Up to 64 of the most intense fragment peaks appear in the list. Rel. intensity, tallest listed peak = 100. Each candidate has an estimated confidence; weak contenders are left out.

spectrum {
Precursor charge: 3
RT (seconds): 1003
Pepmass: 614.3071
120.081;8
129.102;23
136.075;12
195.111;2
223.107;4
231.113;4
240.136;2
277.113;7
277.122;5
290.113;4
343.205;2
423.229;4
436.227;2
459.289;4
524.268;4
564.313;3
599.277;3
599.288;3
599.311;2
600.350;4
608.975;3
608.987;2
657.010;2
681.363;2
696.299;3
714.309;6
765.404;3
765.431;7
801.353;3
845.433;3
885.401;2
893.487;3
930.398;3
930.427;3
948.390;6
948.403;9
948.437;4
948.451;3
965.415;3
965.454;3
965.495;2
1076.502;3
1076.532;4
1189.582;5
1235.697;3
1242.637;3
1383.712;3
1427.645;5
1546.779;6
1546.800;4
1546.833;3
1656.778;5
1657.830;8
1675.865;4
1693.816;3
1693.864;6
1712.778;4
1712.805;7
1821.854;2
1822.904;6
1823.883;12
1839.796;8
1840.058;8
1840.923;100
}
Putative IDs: {"KGSYYDSFKLQTKEF": "99%"}
PTMs: none; Monoisotopic mass: 1839.9043 Da; Precursor mass error: -2.6 ppm; Intensity explained: 26%; Bond coverage: 12 of 14; Source protein: Beta-galactoside alpha-2,6-sialyltransferase 1 (ST6GAL1, P15907); Location: 31-45; Organism: Homo sapiens
Ion assignments:
y3 423.229
y4 524.268
y6 765.404
y9^2 564.313
y10 1242.637
y14 1712.805
b4 436.227
b5 599.277
b6 714.309
b7 801.353
b8 948.403
b9 1076.502
b10 1189.582
b13 1546.800
b14 1675.865
y2-18 277.122
b6-18 696.299
b8-18 930.398
b14-18 1657.830
immonium F 120.081
immonium Y 136.075

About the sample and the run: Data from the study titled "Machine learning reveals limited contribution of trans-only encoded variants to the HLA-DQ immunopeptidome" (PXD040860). Sampled organism(s): Homo sapiens. HLA-DQ affinity purification with SPVL3 antibody from cell pellets, acid elution, offline C18 RP-HPLC fractionation at pH 2 (2-min fractions), with iRT peptides added; nanoLC C18 gradient, TripleTOF 5600, positive mode IDA with CID. Conditions of this sample: run type: fraction series; strain: IHW09072; material: HLA-homozygous B lymphoblastoid cells; medium: RPMI with 15% fetal bovine serum and sodium pyruvate; extract: HLA-DQ-bound peptides (SPVL3 antibody affinity eluate); fraction: RP-HPLC fraction 21. The peptides were measured without protease digestion. These spectra were measured on TripleTOF 5600.